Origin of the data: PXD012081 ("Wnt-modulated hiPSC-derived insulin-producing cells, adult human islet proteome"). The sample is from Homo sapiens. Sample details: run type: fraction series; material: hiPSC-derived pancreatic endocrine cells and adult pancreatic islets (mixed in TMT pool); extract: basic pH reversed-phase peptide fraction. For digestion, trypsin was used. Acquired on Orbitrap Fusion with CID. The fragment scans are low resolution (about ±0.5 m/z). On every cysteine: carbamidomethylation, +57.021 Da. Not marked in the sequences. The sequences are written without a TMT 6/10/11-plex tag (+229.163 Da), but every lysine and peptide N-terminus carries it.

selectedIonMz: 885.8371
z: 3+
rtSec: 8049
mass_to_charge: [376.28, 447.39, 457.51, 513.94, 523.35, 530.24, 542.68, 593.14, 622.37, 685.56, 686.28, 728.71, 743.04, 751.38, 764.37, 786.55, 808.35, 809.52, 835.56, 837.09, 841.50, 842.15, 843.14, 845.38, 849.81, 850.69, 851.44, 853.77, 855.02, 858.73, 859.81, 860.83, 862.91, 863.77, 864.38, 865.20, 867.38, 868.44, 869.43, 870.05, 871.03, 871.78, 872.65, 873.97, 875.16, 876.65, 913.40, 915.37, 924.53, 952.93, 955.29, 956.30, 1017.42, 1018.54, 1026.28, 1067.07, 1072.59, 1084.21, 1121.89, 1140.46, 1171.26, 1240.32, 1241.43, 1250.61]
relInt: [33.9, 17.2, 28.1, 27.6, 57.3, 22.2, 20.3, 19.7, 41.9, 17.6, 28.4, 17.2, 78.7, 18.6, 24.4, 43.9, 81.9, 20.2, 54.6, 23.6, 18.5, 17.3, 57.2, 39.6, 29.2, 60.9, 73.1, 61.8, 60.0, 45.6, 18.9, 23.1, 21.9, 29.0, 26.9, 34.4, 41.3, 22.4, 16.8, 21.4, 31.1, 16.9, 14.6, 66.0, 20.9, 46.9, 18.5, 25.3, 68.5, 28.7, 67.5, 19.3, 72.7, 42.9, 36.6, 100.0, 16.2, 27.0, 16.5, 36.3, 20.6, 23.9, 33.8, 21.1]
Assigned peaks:
y1 +K 376.28
y2 +F 523.35
y3 +V 622.37
y4 +E 751.38
y5 +G 808.35
y6 +F 955.29
y14(2+) 871.78
b5(2+) 457.51
b6(2+) +I 513.94
b8(2+) +GT 593.14
b10(2+) +GE 686.28
b11(2+) +N 743.04
b12(2+) +S 786.55
b13(2+) +E 851.44
b14(2+) +F 924.53
b15(2+) +G 952.93
b16(2+) +E 1017.42
b17(2+) +V 1067.07
b18(2+) +F 1140.46
b13-H2O(2+) 842.15
y7(2+) or b7(2+) 542.68
y5 13C 809.52
y6 13C 956.30
Proposed sequence: AKGVVIGTGENSEFGEVFK, probability 99%
PTMs: only the fixed ones
Formula: C112[13C]12H198N25[15N]3O35
Theoretical neutral mass: 2654.4888 Da
Matched intensity: 44%
Backbone bonds with an ion: 12 of 18
Observed mass: 2654.489 Da
Residues whose order the peaks leave open: A1-V5, G7-T8, G9-E10